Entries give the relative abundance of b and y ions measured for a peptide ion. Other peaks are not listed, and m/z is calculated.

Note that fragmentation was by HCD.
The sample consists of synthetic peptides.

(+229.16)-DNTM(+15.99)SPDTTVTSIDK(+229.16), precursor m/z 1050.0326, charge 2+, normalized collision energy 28
376.28 100 [y1]
1305.71 44 [y10]
1093.63 38 [y8]
792.47 31 [y5]
345.20 24 [b1]
491.30 24 [y2]
691.42 22 [y4]
560.29 20 [b3]
794.36 18 [b5]
1006.43 18 [b7]
1392.74 18 [y11]
459.24 13 [b2]
891.53 13 [y6]
992.58 13 [y7]
707.32 12 [b4]
604.39 10 [y3]
1723.79 9 [b14]
1307.60 6 [b10]
1107.48 4 [b8]
1408.65 3 [b11]
1754.87 3 [y14]
1495.68 2 [b12]
1539.78 2 [y12]
1608.76 2 [b13]

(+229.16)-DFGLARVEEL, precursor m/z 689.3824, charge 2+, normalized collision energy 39
662.37 100 [b4]
345.20 99 [b1]
1033.57 92 [y9]
549.29 61 [b3]
559.31 49 [b8++]
445.26 48 [b6++]
733.41 34 [b5]
623.84 31 [b9++]
132.10 18 [y1]
492.27 17 [b2]
886.50 17 [y8]
716.39 15 [y6]
829.48 9 [y7]
494.79 8 [b7++]
645.36 7 [y5]

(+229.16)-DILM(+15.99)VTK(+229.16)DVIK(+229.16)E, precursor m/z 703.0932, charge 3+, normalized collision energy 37
345.20 100 [b1]
717.47 88 [y4]
595.38 75 [y6++]
458.28 72 [b2]
571.37 69 [b3]
505.32 62 [y2]
695.90 59 [b8++]
645.91 50 [y7++]
618.40 47 [y3]
832.50 47 [y5]
695.44 44 [y8++]
638.39 19 [b7++]
745.44 19 [b9++]
882.04 16 [y11++]
817.47 12 [b5]
825.50 12 [y10++]
768.96 9 [y9++]
801.98 9 [b10++]
1290.80 9 [y7]
1389.87 3 [y8]

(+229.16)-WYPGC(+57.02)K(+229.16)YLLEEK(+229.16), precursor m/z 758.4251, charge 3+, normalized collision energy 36
847.98 100 [y10++]
416.25 59 [b1]
579.31 47 [b2]
929.51 45 [y11++]
747.45 27 [y4]
634.36 23 [y3]
376.28 22 [y1]
505.32 21 [y2]
707.37 20 [b7++]
763.92 20 [b8++]
1023.59 18 [y6]
860.53 17 [y5]
625.84 13 [b6++]
884.98 13 [b10++]
820.46 12 [b9++]
949.50 11 [b11++]
799.45 8 [y9++]
690.93 6 [y7++]
770.94 6 [y8++]
733.39 3 [b4]
893.42 3 [b5]
1694.96 3 [y10]
1597.90 2 [y9]
1380.85 1 [y7]

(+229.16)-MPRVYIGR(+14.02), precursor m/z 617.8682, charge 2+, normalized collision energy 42
189.13 100 [y1]
361.21 65 [b1]
437.77 34 [y7++]
621.37 16 [y5]
522.30 12 [y4]
1046.60 11 [b7]
246.16 7 [y2]
438.75 7 [b5++]
614.36 7 [b3]
876.50 6 [b5]
359.24 5 [y3]
874.53 5 [y7]
989.58 5 [b6]
523.80 4 [b7++]
458.26 3 [b2]
495.29 3 [b6++]

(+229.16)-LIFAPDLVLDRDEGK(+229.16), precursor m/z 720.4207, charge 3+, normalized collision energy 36
637.37 100 [y9++]
417.24 69 [y5++]
343.25 65 [b1]
886.52 50 [b6]
456.34 43 [b2]
674.44 43 [b4]
852.46 43 [y13++]
909.00 41 [y14++]
603.41 31 [b3]
743.41 27 [y11++]
433.30 24 [y2]
778.93 20 [y12++]
562.34 19 [y3]
677.37 18 [y4]
999.61 14 [b7]
799.46 9 [b12++]
1485.81 9 [y11]
863.98 7 [b13++]
1098.68 7 [b8]
1326.79 7 [b10]
833.47 6 [y5]
376.28 5 [y1]
741.95 4 [b11++]
474.75 3 [y6++]
531.29 3 [y7++]
580.83 3 [y8++]
1273.73 3 [y9]
1556.85 3 [y12]
694.88 2 [y10++]
1061.58 2 [y7]
1160.65 2 [y8]
1703.92 2 [y13]

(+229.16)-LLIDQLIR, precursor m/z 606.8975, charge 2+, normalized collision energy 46
684.45 100 [b4]
175.12 91 [y1]
529.35 84 [y4]
456.34 83 [b2]
343.25 72 [b1]
812.51 37 [b5]
569.42 36 [b3]
870.54 13 [y7]
288.20 12 [y2]
401.29 9 [y3]
644.37 8 [y5]
757.46 8 [y6]
925.59 3 [b6]

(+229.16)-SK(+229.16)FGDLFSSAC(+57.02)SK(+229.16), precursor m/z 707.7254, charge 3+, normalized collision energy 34
497.29 100 [b5++]
627.37 28 [b7++]
553.83 24 [b6++]
623.34 21 [y3]
868.44 20 [y6]
670.88 18 [b8++]
463.31 16 [y2]
694.38 15 [y4]
714.40 14 [b9++]
781.41 14 [y5]
376.28 10 [y1]
749.92 9 [b10++]
1128.59 9 [y8]
1015.51 6 [y7]
993.58 5 [b5]
312.17 4 [y3++]
829.93 4 [b11++]
337.73 3 [b2++]
439.78 3 [b4++]
1106.66 3 [b6]
317.20 2 [b1]
411.27 2 [b3++]
1253.73 2 [b7]
873.45 1 [b12++]
902.99 1 [y12++]

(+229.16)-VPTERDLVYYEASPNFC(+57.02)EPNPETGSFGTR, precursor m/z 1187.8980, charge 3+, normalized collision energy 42
329.24 100 [b1]
1162.55 60 [y11]
951.45 55 [y9]
725.36 45 [y7]
464.26 38 [b6++]
797.92 35 [b11++]
175.12 31 [y1]
624.31 24 [y6]
651.87 23 [b9++]
733.40 15 [b10++]
833.44 15 [b12++]
570.33 14 [b8++]
333.19 13 [y3]
656.38 12 [b4]
567.29 11 [y5]
927.51 11 [b6]
480.26 10 [y4]
876.95 10 [b13++]
1065.50 10 [y10]
854.40 9 [y8]
520.80 8 [b7++]
982.50 6 [b15++]
1451.62 6 [y13]
1594.83 6 [b11]
276.17 5 [y2]
406.75 5 [b5++]
527.34 5 [b3]
1139.66 4 [b8]
812.48 3 [b5]
1040.59 3 [b7]
1598.69 3 [y14]
426.29 2 [b2]
476.23 2 [y9++]
1302.73 2 [b9]
1809.79 2 [y16]

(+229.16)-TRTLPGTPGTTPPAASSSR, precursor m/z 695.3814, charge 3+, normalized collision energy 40
772.39 100 [y8]
675.34 88 [y7]
386.70 32 [y8++]
338.17 28 [y7++]
578.29 28 [y6]
507.25 20 [y5]
175.12 19 [y1]
1128.56 18 [y12]
555.83 17 [b9++]
956.57 15 [b7]
1031.51 15 [y11]
478.79 13 [b7++]
606.35 11 [b10++]
873.44 11 [y9]
428.27 9 [b6++]
436.22 9 [y4]
527.32 7 [b8++]
615.31 7 [y13++]
656.87 7 [b11++]
701.45 7 [b4]
294.69 6 [b3++]
974.49 6 [y10]
487.32 5 [b2]
1110.65 5 [b9]
244.16 4 [b2++]
262.15 4 [y2]
331.22 4 [b1]
349.18 4 [y3]
351.23 4 [b4++]
588.37 4 [b3]
955.51 4 [b18++]
399.76 3 [b5++]
437.22 3 [y9++]
1312.74 3 [b11]
1383.69 3 [y15]
1211.69 2 [b10]

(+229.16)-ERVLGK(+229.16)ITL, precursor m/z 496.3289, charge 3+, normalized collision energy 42
258.16 100 [b2++]
233.15 66 [y2]
359.21 30 [b1]
784.49 29 [b5]
132.10 28 [y1]
760.51 24 [y5]
564.89 12 [y8++]
307.69 10 [b3++]
571.38 10 [b6++]
873.60 9 [y6]
392.75 8 [b5++]
515.31 8 [b2]
364.24 7 [b4++]
972.67 6 [y7]
703.49 4 [y4]
727.47 3 [b4]
346.23 2 [y3]
437.30 1 [y6++]
627.92 1 [b7++]